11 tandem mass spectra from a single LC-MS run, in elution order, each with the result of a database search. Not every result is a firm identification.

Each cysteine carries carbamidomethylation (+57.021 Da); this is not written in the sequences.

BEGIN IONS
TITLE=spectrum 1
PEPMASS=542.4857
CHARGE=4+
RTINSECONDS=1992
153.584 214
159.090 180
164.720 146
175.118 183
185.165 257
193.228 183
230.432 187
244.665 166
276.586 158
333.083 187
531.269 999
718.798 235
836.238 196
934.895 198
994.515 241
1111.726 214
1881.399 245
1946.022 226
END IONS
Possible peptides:
1. AGDCLLTHDDTDQGHPMAGR [60%]
Neutral mass: 2165.914 Da
Identified fragments: y1 = 175.118 | y5 = 531.269 | y13++ = 718.798

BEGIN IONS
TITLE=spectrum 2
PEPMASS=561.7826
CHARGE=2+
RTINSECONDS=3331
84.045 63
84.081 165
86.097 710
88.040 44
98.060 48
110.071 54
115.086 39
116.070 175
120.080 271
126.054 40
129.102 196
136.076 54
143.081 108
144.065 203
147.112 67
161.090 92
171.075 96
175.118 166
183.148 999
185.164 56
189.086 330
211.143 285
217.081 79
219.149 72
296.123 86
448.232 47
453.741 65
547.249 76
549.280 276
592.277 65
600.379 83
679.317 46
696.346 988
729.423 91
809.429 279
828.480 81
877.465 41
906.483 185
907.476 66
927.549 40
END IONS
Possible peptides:
1. DTPIFTCIR [99%]
Elemental formula: C49H79N13O15S
Protein: Chlorite dismutase (cld2, A0A0K2GDB5)
Protein positions: 220-228
Taxon: Nitrospira moscoviensis
Neutral mass: 1121.551 Da
Identified fragments: immonium L/I = 86.097 | a1 = 88.040 | immonium F = 120.080 | y1 = 175.118 | internal PI-CO = 183.148 | a2 = 189.086 | internal PI = 211.143 | b2 = 217.081 | b3-H2O = 296.123 | y3 = 448.232 | y7++ = 453.741 | y4 = 549.280 | y5-NH3 = 679.317 | y5 = 696.346 | y6 = 809.429 | y7 = 906.483

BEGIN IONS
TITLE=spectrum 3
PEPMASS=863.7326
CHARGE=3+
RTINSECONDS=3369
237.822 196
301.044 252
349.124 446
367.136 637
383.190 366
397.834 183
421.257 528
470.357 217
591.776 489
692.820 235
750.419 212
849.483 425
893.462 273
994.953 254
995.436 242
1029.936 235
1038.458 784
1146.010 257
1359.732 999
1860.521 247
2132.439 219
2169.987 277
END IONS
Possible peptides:
1. AVETISTSTLSDSDSSDSRNDFVR [90%]
Elemental formula: C104H169N31O46
Protein: DUF4365 domain-containing protein (NITMOv2_3731, A0A0K2GHL4)
Protein positions: 247-270
Taxon: Nitrospira moscoviensis
Neutral mass: 2588.176 Da
Identified fragments: b4-H2O = 383.190 | y3 = 421.257 | y10++ = 591.776 | y12++ = 692.820 | y7 = 893.462 | y18++ = 994.953 | y19-NH3++ = 1029.936 | y19++ = 1038.458
Another precursor seems to contribute: NDHPANDIVTVEFVR (2+), giving b3 = 367.136 | y6 = 750.419 | y7 = 849.483 | y12 = 1359.732

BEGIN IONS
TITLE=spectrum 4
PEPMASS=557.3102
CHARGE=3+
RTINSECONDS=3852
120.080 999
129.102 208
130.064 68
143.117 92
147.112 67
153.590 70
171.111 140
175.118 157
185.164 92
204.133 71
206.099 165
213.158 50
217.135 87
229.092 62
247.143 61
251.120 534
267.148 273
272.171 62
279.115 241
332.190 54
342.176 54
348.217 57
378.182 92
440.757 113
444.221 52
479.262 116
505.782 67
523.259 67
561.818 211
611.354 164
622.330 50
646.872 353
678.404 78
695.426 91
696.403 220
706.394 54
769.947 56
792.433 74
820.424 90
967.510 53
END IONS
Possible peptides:
1. MFVAVLEANPGLRPR [99%]
Elemental formula: C75H124N22O19S
Protein: D-xylulose 5-phosphate/D-fructose 6-phosphate phosphoketolase (NITMOv2_3892, A0A0K2GHE8)
Protein positions: 449-463
Taxon: Nitrospira moscoviensis
Neutral mass: 1668.909 Da
Identified fragments: immonium F = 120.080 | internal VA-CO = 143.117 | internal VA = 171.111 | y1 = 175.118 | internal VL-CO = 185.164 | internal VL = 213.158 | internal FV = 247.143 | a2 = 251.120 | y2 = 272.171 | b2 = 279.115 | y6++ = 348.217 | b3 = 378.182 | y8++ = 440.757 | y10++ = 561.818 | y11++ = 611.354 | y12++ = 646.872 | y6-NH3 = 678.404 | y6 = 695.426 | y13++ = 696.403

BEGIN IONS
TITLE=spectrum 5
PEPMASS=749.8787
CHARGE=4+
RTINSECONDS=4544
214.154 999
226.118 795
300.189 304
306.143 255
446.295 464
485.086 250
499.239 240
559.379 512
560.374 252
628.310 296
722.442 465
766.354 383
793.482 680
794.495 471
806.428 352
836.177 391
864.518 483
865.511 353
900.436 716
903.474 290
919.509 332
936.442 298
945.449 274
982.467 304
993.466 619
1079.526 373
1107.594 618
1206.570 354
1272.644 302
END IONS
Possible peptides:
1. QIFGAEHVNVQPHSGSQANMAAYLSVLK [60%]
Neutral mass: 2995.486 Da
Identified fragments: a2 = 214.154 | internal QP = 226.118 | internal LSV = 300.189 | internal AAY = 306.143 | y4 = 446.295 | y5 = 559.379 | b6-H2O = 628.310 | y6 = 722.442 | b7-NH3 = 766.354 | y7 = 793.482 | y8 = 864.518

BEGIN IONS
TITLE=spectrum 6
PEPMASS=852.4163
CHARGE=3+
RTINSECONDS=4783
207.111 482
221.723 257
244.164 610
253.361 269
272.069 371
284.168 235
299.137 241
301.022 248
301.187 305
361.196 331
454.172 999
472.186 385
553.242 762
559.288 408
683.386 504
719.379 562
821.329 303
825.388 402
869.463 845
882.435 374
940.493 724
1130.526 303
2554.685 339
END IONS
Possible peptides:
1. (pyro)-QCVTVKPTYSAAYYAWAQSLHK [90%]
Elemental formula: C118H171N29O33S
Protein: Uncharacterized protein (NITMOv2_3600, A0A0K2GHA6)
Protein positions: 45-66
Taxon: Nitrospira moscoviensis
Neutral mass: 2554.227 Da
Identified fragments: b2 = 272.069 | y2 = 284.168 | b4-H2O = 454.172 | b4 = 472.186 | b5-H2O = 553.242 | y6 = 683.386 | y7 = 869.463 | y8 = 940.493 | b10-NH3 = 1130.526

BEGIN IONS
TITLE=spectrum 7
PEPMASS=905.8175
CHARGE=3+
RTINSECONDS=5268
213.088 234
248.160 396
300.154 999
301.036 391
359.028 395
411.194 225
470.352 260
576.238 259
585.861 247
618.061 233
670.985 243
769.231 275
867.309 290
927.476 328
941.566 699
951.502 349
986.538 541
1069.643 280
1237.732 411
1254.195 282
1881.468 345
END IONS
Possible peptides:
1. IGELTTEAGPDSFLSQKPAGLELITK [60%]
Neutral mass: 2714.431 Da
Identified fragments: internal PD = 213.088 | y2 = 248.160 | b3 = 300.154 | y9 = 941.566 | y19++ = 986.538

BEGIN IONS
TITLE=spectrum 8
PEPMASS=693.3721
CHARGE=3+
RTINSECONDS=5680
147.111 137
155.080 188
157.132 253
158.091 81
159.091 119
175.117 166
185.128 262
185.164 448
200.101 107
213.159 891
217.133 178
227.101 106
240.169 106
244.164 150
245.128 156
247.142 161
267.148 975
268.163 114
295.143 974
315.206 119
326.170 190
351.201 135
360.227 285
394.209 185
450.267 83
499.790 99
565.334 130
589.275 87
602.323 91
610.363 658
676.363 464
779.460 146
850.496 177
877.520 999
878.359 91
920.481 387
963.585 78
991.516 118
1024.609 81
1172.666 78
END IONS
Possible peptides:
1. ALAQVDSSQGSALATLATFVK [90%]
Elemental formula: C91H152N24O31
Protein: GspL periplasmic domain-containing protein (NITMOv2_2113, A0A0K2GC50)
Protein positions: 434-454
Taxon: Nitrospira moscoviensis
Neutral mass: 2077.094 Da
Identified fragments: y1 = 147.111 | a2 = 157.132 | b2 = 185.128 | y5 = 565.334 | y7 = 779.460 | y8 = 850.496 | y9 = 963.585

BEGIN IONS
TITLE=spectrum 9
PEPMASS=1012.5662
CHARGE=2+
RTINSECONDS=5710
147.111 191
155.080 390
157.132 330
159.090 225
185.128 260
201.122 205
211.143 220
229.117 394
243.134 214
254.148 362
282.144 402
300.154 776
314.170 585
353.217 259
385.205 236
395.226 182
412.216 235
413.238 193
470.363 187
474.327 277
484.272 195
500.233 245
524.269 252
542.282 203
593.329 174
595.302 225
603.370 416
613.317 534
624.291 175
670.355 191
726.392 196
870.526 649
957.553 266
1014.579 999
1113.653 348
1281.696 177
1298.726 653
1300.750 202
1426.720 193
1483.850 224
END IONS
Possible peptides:
1. EVAIEALGQVGSPAVETLLK [99%]
Elemental formula: C90H154N22O30
Protein: HEAT repeat domain-containing protein (NITMOv2_1179, A0A0K2G9J4)
Protein positions: 104-123
Taxon: Nitrospira moscoviensis
Neutral mass: 2023.118 Da
Identified fragments: y1 = 147.111 | internal AI-CO = 157.132 | internal AI = 185.128 | a2 = 201.122 | b2 = 229.117 | internal IE = 243.134 | b3-H2O = 282.144 | b3 = 300.154 | internal AIE = 314.170 | internal AIEA = 385.205 | b4-H2O = 395.226 | b4 = 413.238 | y4 = 474.327 | b5-H2O = 524.269 | b5 = 542.282 | b6-H2O = 595.302 | y5 = 603.370 | b6 = 613.317 | b7 = 726.392 | y8 = 870.526 | y9 = 957.553 | y10 = 1014.579 | y11 = 1113.653 | y13-NH3 = 1281.696 | y13 = 1298.726

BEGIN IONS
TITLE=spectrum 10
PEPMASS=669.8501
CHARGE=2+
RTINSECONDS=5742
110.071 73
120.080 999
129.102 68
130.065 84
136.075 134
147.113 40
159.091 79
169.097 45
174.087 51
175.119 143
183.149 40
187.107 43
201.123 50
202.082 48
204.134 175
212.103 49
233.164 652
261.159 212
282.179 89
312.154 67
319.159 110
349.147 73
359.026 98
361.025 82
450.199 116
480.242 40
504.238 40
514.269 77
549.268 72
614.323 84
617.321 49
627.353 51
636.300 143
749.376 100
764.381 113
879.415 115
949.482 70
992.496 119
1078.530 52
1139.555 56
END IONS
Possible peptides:
1. FLESLLSVMDGK [99%]
Elemental formula: C60H99N13O19S
Protein: Iron-containing redox enzyme family protein (NITMOv2_2372, A0A0K2GDV4)
Protein positions: 10-21
Taxon: Nitrospira moscoviensis
Neutral mass: 1337.686 Da
Identified fragments: immonium F = 120.080 | y1-H2O = 129.102 | y1 = 147.113 | y2-NH3 = 187.107 | internal SL = 201.123 | y2 = 204.134 | a2 = 233.164 | b2 = 261.159 | y3 = 319.159 | y4 = 450.199 | y5 = 549.268 | y6 = 636.300 | y7 = 749.376 | y10 = 1078.530
Another precursor seems to contribute: NSFLDFLEAER (2+), giving y1 = 175.119 | b2 = 202.082 | b3 = 349.147 | y4 = 504.238 | y5 = 617.321 | y7 = 879.415 | y8 = 992.496

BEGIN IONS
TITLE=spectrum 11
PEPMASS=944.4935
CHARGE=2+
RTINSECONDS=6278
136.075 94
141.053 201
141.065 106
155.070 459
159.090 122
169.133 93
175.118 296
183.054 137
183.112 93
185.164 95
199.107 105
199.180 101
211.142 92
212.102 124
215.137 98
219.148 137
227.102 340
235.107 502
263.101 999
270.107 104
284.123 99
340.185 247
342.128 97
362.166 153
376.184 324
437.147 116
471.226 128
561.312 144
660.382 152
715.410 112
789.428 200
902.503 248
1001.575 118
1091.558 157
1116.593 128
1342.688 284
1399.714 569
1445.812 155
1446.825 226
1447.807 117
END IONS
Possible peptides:
1. DFLLGPEDVIEVTVWR [99%]
Elemental formula: C88H134N20O26
Protein: Uncharacterized protein (NITMOv2_3415, A0A0K2GGR2)
Protein positions: 52-67
Taxon: Nitrospira moscoviensis
Neutral mass: 1886.972 Da
Identified fragments: immonium W = 159.090 | y1 = 175.118 | internal PE-CO = 199.107 | internal PE = 227.102 | a2 = 235.107 | b2 = 263.101 | internal GPE = 284.123 | internal PED = 342.128 | b3 = 376.184 | y4 = 561.312 | y5 = 660.382 | y6 = 789.428 | y7 = 902.503 | y8 = 1001.575 | y9 = 1116.593 | y11 = 1342.688 | y12 = 1399.714

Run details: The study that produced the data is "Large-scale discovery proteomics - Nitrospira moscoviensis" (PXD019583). The sample analysed here came from Nitrospira moscoviensis. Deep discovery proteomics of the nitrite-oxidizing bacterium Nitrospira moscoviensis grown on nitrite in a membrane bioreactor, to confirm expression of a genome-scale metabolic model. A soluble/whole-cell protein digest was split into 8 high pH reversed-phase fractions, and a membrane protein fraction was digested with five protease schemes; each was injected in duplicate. Sample details: run type: fraction series; strain: M-1; genome: NZ_CP011801.1; material: cells; medium: NOB mineral salts medium with nitrite; setting: membrane bioreactor, steady state; extract: soluble protein fraction, high pH reversed-phase fractionated; fraction: high pH fraction 8. Digestion of the proteins employed trypsin. The instrument in this experiment was Q Exactive.